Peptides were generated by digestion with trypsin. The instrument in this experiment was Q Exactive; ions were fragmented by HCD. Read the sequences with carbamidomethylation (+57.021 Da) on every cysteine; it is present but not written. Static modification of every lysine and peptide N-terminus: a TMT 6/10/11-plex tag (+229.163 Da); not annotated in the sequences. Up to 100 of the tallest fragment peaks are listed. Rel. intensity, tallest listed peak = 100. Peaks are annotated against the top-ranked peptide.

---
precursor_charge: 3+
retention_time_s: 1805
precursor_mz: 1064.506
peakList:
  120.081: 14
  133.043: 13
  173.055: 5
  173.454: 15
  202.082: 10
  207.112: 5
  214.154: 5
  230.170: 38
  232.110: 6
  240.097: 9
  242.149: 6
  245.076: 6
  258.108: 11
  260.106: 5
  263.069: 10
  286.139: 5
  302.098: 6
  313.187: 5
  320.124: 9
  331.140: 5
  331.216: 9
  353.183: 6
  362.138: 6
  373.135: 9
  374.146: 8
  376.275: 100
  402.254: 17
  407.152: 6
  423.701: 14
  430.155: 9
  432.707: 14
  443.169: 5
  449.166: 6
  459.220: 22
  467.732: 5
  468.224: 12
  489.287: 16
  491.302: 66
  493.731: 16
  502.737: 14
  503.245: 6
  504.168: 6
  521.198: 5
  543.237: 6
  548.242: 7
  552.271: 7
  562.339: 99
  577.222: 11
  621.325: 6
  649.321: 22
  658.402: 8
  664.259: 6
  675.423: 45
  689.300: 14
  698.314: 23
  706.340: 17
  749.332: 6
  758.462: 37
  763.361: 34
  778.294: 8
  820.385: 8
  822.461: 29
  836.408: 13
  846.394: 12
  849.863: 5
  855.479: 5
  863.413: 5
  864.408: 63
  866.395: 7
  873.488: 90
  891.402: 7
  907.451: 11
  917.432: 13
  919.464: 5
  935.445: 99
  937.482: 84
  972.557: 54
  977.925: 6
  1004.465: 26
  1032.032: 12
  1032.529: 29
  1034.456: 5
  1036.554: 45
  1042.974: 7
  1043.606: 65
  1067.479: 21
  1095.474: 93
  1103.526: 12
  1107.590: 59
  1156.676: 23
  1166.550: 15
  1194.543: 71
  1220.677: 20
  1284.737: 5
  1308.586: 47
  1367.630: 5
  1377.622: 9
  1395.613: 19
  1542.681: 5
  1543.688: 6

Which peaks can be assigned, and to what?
[(376.275, "y(1) +K"), (491.302, "y(2) +D"), (562.339, "y(3) +A"), (675.423, "y(4) +L"), (822.461, "y(5) +M[+15.9949]"), (937.482, "y(6) +D"), (1036.554, "y(7) +V"), (1107.590, "y(8) +A"), (1220.677, "y(9) +L"), (331.216, "b(1) +T"), (402.254, "b(2) +A"), (489.287, "b(3) +S"), (649.321, "b(4) +C"), (706.340, "b(5) +G"), (763.361, "b(6) +G"), (864.408, "b(7) +T"), (935.445, "b(8) +A"), (1095.474, "b(9) +C"), (1194.543, "b(10) +V"), (1308.586, "b(11) +N"), (1395.613, "b(12) +S"), (1542.681, "b(13) +F"), (658.402, "y(4)-NH3"), (758.462, "y(5)-CH4SO"), (873.488, "y(6)-CH4SO"), (972.557, "y(7)-CH4SO"), (1156.676, "y(9)-CH4SO"), (1284.737, "y(10)-CH4SO"), (846.394, "b(7)-H2O"), (917.432, "b(8)-H2O"), (621.325, "a(4)"), (836.408, "a(7)"), (907.451, "a(8)"), (1067.479, "a(9)"), (1166.550, "a(10)"), (1367.630, "a(12)"), (173.055, "GD internal"), (202.082, "NS internal"), (214.154, "QL-CO internal"), (232.110, "CV-CO internal"), (240.097, "EQ-H2O internal"), (242.149, "QL internal"), (245.076, "DE internal"), (258.108, "EQ internal"), (260.106, "CV internal"), (263.069, "DM[+15.9949] internal"), (286.139, "AVD internal"), (302.098, "GDE internal"), (313.187, "QLA internal"), (320.124, "FGD internal"), (362.138, "VDM[+15.9949] internal"), (373.135, "DEQ internal"), (374.146, "CVN internal"), (430.155, "GDEQ internal"), (449.166, "FGDE internal"), (120.081, "immonium F"), (133.043, "immonium C(cam)"), (230.170, "cleaved tag"), (1543.688, "b(13) 13C")]

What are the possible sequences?
TASCGGTACVNSFGDEQLAVDM[+15.9949]LADK (prob. 99%)

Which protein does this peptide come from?
Sedoheptulose-1,7-bisphosphatase, chloroplastic (At3g55800, P46283), residues 113 to 138; it is shared, with other genes numbering 1.

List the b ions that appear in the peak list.
b1, b2, b3, b4, b5, b6, b7, b8, b9, b10, b11, b12 and b13.